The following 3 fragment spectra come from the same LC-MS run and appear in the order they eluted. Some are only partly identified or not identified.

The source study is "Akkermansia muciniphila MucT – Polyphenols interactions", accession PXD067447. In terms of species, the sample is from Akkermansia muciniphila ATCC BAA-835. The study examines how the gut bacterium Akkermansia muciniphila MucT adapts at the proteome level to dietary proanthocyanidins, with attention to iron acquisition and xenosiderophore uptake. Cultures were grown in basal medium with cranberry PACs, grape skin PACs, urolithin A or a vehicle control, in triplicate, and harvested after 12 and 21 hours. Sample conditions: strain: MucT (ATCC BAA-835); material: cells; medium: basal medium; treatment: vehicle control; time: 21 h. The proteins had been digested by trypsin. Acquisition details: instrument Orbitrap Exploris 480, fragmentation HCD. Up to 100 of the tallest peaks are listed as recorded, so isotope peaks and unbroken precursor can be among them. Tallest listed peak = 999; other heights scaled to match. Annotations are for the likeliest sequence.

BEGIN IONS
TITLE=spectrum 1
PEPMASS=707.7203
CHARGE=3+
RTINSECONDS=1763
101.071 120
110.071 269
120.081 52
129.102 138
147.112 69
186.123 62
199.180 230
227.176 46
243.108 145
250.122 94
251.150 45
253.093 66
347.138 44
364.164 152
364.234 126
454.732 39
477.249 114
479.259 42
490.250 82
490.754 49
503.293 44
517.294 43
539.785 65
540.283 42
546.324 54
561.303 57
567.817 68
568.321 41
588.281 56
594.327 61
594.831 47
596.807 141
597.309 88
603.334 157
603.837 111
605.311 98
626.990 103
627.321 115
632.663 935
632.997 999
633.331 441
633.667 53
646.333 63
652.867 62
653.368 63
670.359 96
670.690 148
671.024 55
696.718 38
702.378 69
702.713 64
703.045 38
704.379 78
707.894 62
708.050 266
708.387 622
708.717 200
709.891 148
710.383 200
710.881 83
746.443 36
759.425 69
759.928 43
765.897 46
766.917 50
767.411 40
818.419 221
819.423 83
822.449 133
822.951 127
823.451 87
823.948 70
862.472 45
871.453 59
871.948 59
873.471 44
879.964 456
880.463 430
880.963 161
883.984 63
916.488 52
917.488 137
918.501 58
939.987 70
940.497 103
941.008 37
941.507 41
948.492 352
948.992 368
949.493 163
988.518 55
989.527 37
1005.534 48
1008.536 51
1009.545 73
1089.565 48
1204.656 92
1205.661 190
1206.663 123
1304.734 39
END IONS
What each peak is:
1205.661 → y11+i
243.108 → b3
129.102 → y1-H2O
917.488 → b9+i
1206.663 → y11+2i
101.071 → immonium Q
1204.656 → y11
1009.545 → y9+i
147.112 → y1
546.324 → y5
120.081 → immonium F
916.488 → b9
1008.536 → y9
746.443 → y7
Best hit: GGQLFEGKVPVFDTVAEAKK picked at isotope +1
Estimated confidence: 0.90
Bond coverage: 6 of 19
Source protein: Succinate--CoA ligase [ADP-forming] subunit alpha (sucD, B2UMH4)
Protein's organism: Akkermansia muciniphila

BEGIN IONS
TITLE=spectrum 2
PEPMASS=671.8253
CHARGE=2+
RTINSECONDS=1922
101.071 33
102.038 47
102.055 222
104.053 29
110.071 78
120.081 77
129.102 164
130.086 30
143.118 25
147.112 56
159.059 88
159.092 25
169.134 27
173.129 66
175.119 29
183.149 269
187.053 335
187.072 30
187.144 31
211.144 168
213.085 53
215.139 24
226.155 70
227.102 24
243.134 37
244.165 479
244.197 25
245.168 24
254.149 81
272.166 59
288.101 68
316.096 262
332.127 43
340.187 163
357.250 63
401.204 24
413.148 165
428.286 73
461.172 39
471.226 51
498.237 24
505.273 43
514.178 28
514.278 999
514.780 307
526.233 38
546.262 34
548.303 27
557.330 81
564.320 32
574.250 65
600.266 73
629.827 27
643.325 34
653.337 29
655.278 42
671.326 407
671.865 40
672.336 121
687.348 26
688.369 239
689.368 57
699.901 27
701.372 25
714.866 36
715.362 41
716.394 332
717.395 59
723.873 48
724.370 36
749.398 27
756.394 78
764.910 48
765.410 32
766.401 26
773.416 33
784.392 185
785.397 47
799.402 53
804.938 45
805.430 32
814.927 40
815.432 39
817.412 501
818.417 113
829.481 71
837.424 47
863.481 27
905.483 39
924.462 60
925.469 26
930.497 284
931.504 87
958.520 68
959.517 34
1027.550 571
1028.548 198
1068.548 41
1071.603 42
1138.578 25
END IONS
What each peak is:
514.278 → y9(2+)
1027.550 → y9
817.412 → y7
244.165 → y2
187.053 → b2
514.780 → y9(2+)+i
930.497 → y8
183.149 → int PL-CO
316.096 → b3
688.369 → y6
102.055 → immonium E
1028.548 → y9+i
211.144 → int PL
413.148 → b4
129.102 → y1-H2O
340.187 → int EPL
818.417 → y7+i
159.059 → a2
931.504 → y8+i
557.330 → y5
600.266 → int PLEME
428.286 → y4
226.155 → y2-H2O
288.101 → a3
357.250 → y3
689.368 → y6+i
147.112 → y1
799.402 → y7-H2O
471.226 → int PLEM
102.038 → a1
332.127 → int MEA
505.273 → y9-H2O(2+)
655.278 → b6
461.172 → int EMEA
526.233 → b5
243.134 → int LE
187.072 → int GE
130.086 → y1-NH3
104.053 → immonium M
1138.578 → y10-H2O
227.102 → int EP
245.168 → y2+i
498.237 → a5
215.139 → int LE-CO
Best hit: [Delta:H(2)C(2)]-CGEPLEMEALPK
Estimated confidence: 0.90
Bond coverage: 10 of 11
Source protein: Methylmalonyl-CoA mutase (Amuc_1984, B2UNS9)
Protein's organism: Akkermansia muciniphila

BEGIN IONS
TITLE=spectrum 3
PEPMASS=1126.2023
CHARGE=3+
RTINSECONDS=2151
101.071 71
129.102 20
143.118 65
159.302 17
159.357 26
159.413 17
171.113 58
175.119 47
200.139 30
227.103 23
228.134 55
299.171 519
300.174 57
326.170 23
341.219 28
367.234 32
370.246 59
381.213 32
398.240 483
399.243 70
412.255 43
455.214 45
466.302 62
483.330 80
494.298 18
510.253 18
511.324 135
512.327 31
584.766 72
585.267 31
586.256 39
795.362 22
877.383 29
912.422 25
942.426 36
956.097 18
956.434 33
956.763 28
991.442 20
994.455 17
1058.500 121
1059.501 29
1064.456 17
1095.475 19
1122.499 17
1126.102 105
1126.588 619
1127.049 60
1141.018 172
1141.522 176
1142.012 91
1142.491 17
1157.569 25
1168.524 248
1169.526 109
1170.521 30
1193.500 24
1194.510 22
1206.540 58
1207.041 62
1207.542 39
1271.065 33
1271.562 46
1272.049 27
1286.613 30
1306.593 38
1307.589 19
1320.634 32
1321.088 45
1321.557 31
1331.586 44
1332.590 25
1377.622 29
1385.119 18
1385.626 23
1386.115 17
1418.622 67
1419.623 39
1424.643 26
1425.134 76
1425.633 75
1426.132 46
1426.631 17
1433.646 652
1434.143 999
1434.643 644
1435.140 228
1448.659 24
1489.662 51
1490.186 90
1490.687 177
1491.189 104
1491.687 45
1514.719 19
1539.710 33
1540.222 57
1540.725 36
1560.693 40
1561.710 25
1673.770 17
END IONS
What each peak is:
1434.143 → y25(2+)+i
1433.646 → y25(2+)
1434.643 → y25(2+)+2i
299.171 → b3
398.240 → b4
1168.524 → y9
1435.140 → y25(2+)+3i
1490.687 → y26(2+)+i
1141.522 → y20(2+)+i
1141.018 → y20(2+)
511.324 → b5
1169.526 → y9+i
1491.189 → y26(2+)+2i
1490.186 → y26(2+)
483.330 → a5
1425.134 → y25-NH3(2+)
1425.633 → y25-NH3(2+)+i
584.766 → y9(2+)
101.071 → immonium Q
399.243 → b4+i
1418.622 → y11
143.118 → a2
1207.041 → y21(2+)+i
370.246 → a4
171.113 → b2
1206.540 → y21(2+)
300.174 → b3+i
1540.222 → y27(2+)+i
228.134 → int QV
1489.662 → y12
175.119 → y1
1426.132 → y25-NH3(2+)+2i
1271.562 → y22(2+)+i
1491.687 → y26(2+)+3i
455.214 → int PEVE
1331.586 → y10
1560.693 → y13
1207.542 → y21(2+)+2i
1419.623 → y11+i
586.256 → int PEVEM
1540.725 → y27(2+)+2i
942.426 → y7
1539.710 → y27(2+)
1271.065 → y22(2+)
381.213 → b4-NH3
512.327 → b5+i
585.267 → y9(2+)+i
1170.521 → y9+2i
200.139 → int QV-CO
341.219 → int IQV
1424.643 → y25-H2O(2+)
1561.710 → y13+i
1332.590 → y10+i
227.103 → int PE
1385.626 → y24(2+)+i
326.170 → int PEV
795.362 → y6
494.298 → b5-NH3
1385.119 → y24(2+)
1426.631 → y25-NH3(2+)+3i
1673.770 → y14
Best hit: GIQVLPEVEMPGHNMALAASYPEFC[Propionamide]CNTKR
Estimated confidence: 0.70